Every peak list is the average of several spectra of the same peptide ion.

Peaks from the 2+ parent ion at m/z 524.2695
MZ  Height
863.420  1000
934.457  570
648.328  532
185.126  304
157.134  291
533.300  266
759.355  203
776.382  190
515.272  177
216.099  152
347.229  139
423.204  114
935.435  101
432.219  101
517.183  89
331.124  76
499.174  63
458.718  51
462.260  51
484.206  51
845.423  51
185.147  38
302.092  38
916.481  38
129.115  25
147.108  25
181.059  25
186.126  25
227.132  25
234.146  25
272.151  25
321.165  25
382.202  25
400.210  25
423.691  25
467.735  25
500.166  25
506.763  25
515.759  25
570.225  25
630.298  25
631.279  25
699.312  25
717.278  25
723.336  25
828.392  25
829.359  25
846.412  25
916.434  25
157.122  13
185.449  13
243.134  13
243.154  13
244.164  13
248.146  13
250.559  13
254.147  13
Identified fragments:
m/z 147.108: y1
m/z 157.134: a2
m/z 185.126: b2
m/z 186.126: b2 13C
m/z 216.099: internal-SQ
m/z 234.146: y2
m/z 244.164: a3
m/z 254.147: b3-H2O
m/z 331.124: internal-SQD
m/z 347.229: y3
m/z 382.202: b4-H2O
m/z 400.210: b4
m/z 423.204: y8-H2O++
m/z 423.691: y8-NH3++
m/z 432.219: y8++
m/z 458.718: y9-H2O++
m/z 462.260: y4
m/z 467.735: y9++
m/z 515.272: p-H2O++
m/z 515.759: p-NH3++
m/z 533.300: y5
m/z 630.298: y6-H2O
m/z 631.279: y6-NH3
m/z 648.328: y6
m/z 759.355: y7-NH3
m/z 776.382: y7
m/z 845.423: y8-H2O
m/z 846.412: y8-NH3
m/z 863.420: y8
m/z 916.434: y9-H2O
m/z 934.457: y9
Suggested sequence: LASQDADISK
Probability correct: 99%
Close rivals: none
PTMs: none
Molecular formula: C43H74N12O18
Calculated mass: 1046.5244 Da
Share of listed intensity explained: 85%

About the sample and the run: Source species: Zea mays. The method of fragmentation was CID.